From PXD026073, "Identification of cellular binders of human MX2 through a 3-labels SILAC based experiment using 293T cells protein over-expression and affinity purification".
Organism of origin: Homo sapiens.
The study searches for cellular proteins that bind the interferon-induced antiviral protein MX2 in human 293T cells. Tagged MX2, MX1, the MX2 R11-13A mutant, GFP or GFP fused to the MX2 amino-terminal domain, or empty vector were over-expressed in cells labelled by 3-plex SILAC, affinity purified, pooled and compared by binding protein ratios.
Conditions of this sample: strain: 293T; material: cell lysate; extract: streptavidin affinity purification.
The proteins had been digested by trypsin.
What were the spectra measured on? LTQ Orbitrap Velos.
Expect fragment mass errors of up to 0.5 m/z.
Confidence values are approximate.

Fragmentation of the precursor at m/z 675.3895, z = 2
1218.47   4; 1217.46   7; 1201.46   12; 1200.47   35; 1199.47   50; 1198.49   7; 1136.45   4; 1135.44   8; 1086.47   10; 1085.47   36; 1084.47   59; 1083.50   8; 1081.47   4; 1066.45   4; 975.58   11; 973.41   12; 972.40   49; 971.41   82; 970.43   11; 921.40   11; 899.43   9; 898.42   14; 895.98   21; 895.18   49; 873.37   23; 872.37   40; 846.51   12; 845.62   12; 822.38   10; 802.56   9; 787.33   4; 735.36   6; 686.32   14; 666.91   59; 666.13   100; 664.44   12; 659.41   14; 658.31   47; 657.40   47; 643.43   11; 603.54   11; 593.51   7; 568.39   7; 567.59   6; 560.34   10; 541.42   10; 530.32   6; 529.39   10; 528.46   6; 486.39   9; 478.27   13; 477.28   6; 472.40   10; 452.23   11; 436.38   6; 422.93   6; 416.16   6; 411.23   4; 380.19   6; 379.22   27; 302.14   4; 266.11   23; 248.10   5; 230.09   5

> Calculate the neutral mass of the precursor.
It comes to 1348.764 Da, via (m/z − 1.00728) × 2.

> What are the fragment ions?
m/z 379.22: y3 or b3
m/z 478.27: y4
m/z 486.39: y8 2+ or b8 2+
m/z 666.13: precursor-H2O 2+
m/z 872.37: b7
m/z 873.37: b7 M+1
m/z 971.41: y8 or b8
m/z 1083.50: b9-NH3
m/z 1199.47: b10
m/z 1200.47: b10 M+1
m/z 1217.46: y10
m/z 1218.47: y10 M+1

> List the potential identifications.
K(+4)VM(ox)HLQDVEVK(+4)
Probability correct: 85%

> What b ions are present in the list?
b7 and b10.

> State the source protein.
E3 ubiquitin-protein ligase TRIM4 (TRIM4, Q9C037), residues 173 to 183.